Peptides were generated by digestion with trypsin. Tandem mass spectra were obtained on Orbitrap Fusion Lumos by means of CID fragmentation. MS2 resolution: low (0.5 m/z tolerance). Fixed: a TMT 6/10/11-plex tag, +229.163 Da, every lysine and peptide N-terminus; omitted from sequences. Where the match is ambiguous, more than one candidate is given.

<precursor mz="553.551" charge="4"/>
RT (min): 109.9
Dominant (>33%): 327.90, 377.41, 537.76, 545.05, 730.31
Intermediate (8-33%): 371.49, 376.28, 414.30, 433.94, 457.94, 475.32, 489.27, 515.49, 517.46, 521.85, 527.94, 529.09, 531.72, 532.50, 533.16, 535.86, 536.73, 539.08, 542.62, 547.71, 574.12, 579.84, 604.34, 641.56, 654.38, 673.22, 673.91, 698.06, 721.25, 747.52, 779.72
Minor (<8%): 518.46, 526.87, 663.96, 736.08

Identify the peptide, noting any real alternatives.
SAEHVLTM(+15.99)LNEHEVK
ID confidence: near certain, 99%

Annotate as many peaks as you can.
y10++: 730.31
b4++: 327.90
b5++: 377.41
b3: 517.46
y11++: 779.72
y2: 475.32
b6++: 433.94
b4: 654.38
y1: 376.28
y4++: 371.49
a3: 489.27
y3: 604.34
b3 isotope: 518.46
b11++: 736.08

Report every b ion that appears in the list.
b3, b4, b5, b6 and b11.

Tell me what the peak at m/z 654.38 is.
The peak at m/z 654.38 comes from b4, that is, the first 4 residues (SAEH), charge 1+.